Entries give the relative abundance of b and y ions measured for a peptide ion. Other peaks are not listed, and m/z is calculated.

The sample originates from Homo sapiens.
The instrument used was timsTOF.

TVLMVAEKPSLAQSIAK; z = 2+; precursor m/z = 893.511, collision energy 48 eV
(314.207,999) b3
(331.234,539) y3
(445.248,460) b4
(544.316,227) b5
(615.353,74) b6
(617.362,343) y6
(730.446,276) y7
(872.491,294) b8
(914.531,680) y9
(969.544,141) b9
(1042.625,392) y10
(1171.668,141) y11
(1242.705,300) y12
(1341.774,300) y13
(1368.755,239) b13
(1585.898,153) y15

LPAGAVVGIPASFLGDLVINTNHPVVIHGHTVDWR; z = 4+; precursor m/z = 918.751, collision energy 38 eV
(361.198,555) y2
(476.225,163) y3
(509.308,999) b6
(608.377,621) b7
(665.398,340) b8
(708.381,474) y12++
(778.482,562) b9
(813.400,400) y6
(946.572,185) b11
(998.019,481) y17++
(1033.604,392) b12
(1047.553,488) y18++
(1120.565,518) y9
(1190.120,488) y21++
(1246.661,303) y22++
(1399.230,488) y25++
(1401.787,192) b28++

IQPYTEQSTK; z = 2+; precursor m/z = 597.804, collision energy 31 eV
(242.150,190) b2
(335.193,375) y3
(463.251,400) y4
(592.294,284) y5
(693.341,370) y6
(856.405,344) y7
(953.457,999) y8
(1081.516,181) y9

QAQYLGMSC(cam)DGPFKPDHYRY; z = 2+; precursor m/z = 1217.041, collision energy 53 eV
(491.225,140) b4
(604.309,609) b5
(638.305,999) y4
(850.384,921) y6
(1279.622,187) y10

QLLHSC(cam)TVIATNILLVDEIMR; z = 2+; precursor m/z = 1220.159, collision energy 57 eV
(355.234,596) b3
(419.243,182) y3
(492.293,717) b4
(548.286,717) y4
(579.325,676) b5
(663.313,939) y5
(739.356,686) b6
(762.381,363) y6
(840.403,999) b7
(875.466,686) y7
(939.472,898) b8
(988.550,353) y8
(1052.556,91) b9
(1215.677,252) y10
(1316.724,424) y11
(1387.761,91) y12
(1500.845,605) y13

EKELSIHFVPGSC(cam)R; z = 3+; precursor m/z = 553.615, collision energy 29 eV
(288.632,263) y5++
(335.150,57) y2
(338.166,216) y6++
(419.227,218) b7++
(479.203,250) y4
(480.229,290) y8++
(492.761,136) b8++
(536.771,89) y9++
(542.295,325) b9++
(576.256,999) y5
(580.287,154) y10++
(587.304,84) b5
(619.332,156) b11++
(636.830,193) y11++
(675.324,325) y6
(700.388,183) b6
(701.351,235) y12++
(765.398,196) y13++
(822.393,273) y7
(837.446,119) b7
(959.452,146) y8
(984.515,181) b8
(1072.536,99) y9
(1083.583,129) b9

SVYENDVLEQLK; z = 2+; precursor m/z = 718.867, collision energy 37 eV
(260.197,457) y2
(350.171,451) b3
(388.255,344) y3
(479.214,333) b4
(517.298,365) y4
(593.257,601) b5
(630.382,967) y5
(708.284,398) b6
(729.451,671) y6
(807.352,242) b7
(844.477,516) y7
(920.436,317) b8
(958.520,999) y8
(1049.479,338) b9
(1087.563,462) y9
(1177.537,263) b10
(1250.626,269) y10
(1349.695,376) y11

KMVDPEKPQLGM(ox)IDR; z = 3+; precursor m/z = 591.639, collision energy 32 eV
(359.211,583) b3
(403.230,677) y3
(473.245,516) y8++
(474.238,650) b4
(537.292,409) y9++
(583.816,637) b10++
(601.814,684) y10++
(607.287,999) y5
(612.326,657) b11++
(650.340,845) y11++
(685.844,422) b12++
(700.333,523) b6
(707.853,932) y12++
(720.371,389) y6
(757.388,583) y13++
(822.908,215) y14++
(848.429,510) y7
(945.482,597) y8

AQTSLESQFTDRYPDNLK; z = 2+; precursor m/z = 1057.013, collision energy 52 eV
(260.197,556) y2
(388.183,795) b4
(586.320,999) y5
(717.341,908) b7
(905.484,522) y7
(1208.543,534) b11
(1364.644,295) b12
(1483.718,556) y12
(1612.760,125) y13

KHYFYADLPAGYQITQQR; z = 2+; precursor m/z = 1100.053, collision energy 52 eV
(429.224,999) b3
(532.284,237) y4
(576.293,537) b4
(739.356,275) b5
(810.393,450) b6
(1038.504,974) b8
(1161.601,400) y10

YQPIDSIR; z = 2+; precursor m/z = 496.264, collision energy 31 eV
(292.129,999) b2
(375.235,556) y3
(490.262,443) y4
(603.346,631) y5
(700.399,754) y6

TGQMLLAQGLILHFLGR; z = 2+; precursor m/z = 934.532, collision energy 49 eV
(287.135,999) b3
(345.224,749) y3
(418.175,522) b4
(492.293,795) y4
(531.260,431) b5
(629.352,125) y5
(644.344,738) b6
(742.436,568) y6
(855.520,693) y7
(900.461,465) b9
(968.604,670) y8
(1013.545,579) b10
(1025.625,636) y9
(1153.684,261) y10
(1224.721,545) y11
(1337.805,715) y12

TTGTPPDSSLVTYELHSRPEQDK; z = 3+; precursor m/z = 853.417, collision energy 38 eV
(203.103,364) b2
(361.172,804) b4
(458.225,245) b5
(498.746,241) y8++
(555.277,218) b6
(555.289,452) y9++
(616.294,42) y5
(619.810,379) y10++
(670.304,253) b7
(701.341,184) y11++
(757.336,203) b8
(772.395,241) y6
(801.400,168) y13++
(859.427,432) y7
(901.458,77) y15++
(944.974,406) y16++
(996.486,264) y8
(1002.487,333) y17++
(1051.013,532) y18++
(1085.027,210) b20++
(1099.540,999) y19++
(1109.570,42) y9
(1150.064,344) y20++
(1178.574,302) y21++
(1238.612,268) y10
(1502.723,88) y12

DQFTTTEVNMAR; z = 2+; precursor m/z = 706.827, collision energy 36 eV
(244.093,211) b2
(377.197,181) y3
(391.161,511) b3
(491.239,239) y4
(492.209,201) b4
(590.308,457) y5
(593.257,184) b5
(719.350,644) y6
(820.398,569) y7
(823.347,181) b7
(921.446,999) y8
(922.415,143) b8
(1022.494,614) y9
(1036.458,68) b9
(1169.562,535) y10
(1238.536,198) b11